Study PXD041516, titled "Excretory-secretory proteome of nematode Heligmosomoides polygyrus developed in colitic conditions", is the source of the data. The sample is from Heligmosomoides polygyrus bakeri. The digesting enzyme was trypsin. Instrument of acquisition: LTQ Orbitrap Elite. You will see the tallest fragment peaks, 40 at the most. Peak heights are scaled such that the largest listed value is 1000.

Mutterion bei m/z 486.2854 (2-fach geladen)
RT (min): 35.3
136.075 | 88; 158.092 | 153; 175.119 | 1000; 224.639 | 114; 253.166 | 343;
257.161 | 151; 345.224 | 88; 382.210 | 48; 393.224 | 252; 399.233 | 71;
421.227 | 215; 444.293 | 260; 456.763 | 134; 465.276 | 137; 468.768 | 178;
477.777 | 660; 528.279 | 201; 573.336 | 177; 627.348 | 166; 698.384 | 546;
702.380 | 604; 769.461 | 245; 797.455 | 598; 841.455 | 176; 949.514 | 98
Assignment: LREEVAVR [99%]
Molecular formula: C41H74N14O13
Theoretical neutral mass: 970.5560 Da
Precursor error: +0.3 ppm
Protein's organism: Heligmosomoides polygyrus
Order taken from the database: L1-R2
Ions assigned: 175.12 [y1], 477.78 [prec-NH3^2+], 702.38 [y6], 797.46 [b7], 698.38 [b6], 253.17 [b2-NH3], 444.29 [y4], 769.46 [a7], 421.23 [y7-NH3^2+], 528.28 [b4], 573.34 [y5], 841.46 [y7-NH3], 627.35 [b5], 158.09 [y1-NH3], 257.16 [y2-NH3], 345.22 [y3], 399.23 [b3], 382.21 [b3-NH3]